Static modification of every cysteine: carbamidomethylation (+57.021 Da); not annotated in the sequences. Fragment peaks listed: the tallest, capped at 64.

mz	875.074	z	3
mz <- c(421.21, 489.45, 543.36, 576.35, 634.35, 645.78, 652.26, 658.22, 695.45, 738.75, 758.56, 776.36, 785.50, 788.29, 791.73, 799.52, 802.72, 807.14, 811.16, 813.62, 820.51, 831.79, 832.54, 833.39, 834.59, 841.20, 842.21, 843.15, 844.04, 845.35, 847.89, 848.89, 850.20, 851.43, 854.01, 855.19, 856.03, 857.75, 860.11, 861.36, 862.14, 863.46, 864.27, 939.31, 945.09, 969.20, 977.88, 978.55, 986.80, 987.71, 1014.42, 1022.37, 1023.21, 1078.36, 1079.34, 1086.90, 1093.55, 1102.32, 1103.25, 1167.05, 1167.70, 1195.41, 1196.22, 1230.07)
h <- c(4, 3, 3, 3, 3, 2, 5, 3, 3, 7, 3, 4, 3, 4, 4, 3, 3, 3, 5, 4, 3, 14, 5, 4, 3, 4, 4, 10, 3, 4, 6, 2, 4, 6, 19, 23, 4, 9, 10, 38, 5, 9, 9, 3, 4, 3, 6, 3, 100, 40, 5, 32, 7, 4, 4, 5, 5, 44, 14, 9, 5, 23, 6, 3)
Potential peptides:
* M(+15.99)SGECAPNVSVSVSTSHTSISGGSIR | 0.99
Cleavages seen: 10 of 25
Protein match: Keratin, type II cytoskeletal 1 (KRT1, A0A8D1UWX1)
Location: 499-524
Measured neutral mass: 2622.200 Da
Ion assignments: 986.80 = y(20)^2 | 1102.32 = y(22)^2 | 1022.37 = y(21)^2 | 1195.41 = y(24)^2 | 831.79 = y(17)^2 | 1167.05 = y(23)^2 | 863.46 = b(8) | 652.26 = b(6) | 1014.42 = y(10) | 776.36 = y(8) | 421.21 = b(4) | 576.35 = y(6)

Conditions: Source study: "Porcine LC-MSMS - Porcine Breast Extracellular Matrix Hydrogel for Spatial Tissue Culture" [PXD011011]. Material from Sus scrofa domesticus was analysed. Breast fatty tissue homogenised, defatted, decellularised with Triton X-100 or CHAPSO plus lipase, lyophilised; ECM proteins extracted with NaCl and urea/thiourea gradient, pooled, dialysed; LC-MS/MS on LTQ Orbitrap Elite. Recorded for this sample: material: decellularized breast fatty tissue extracellular matrix. Digestion: trypsin. Spectra were acquired on LTQ Orbitrap Elite. Low-resolution MS/MS; allow 0.5 m/z on fragment masses.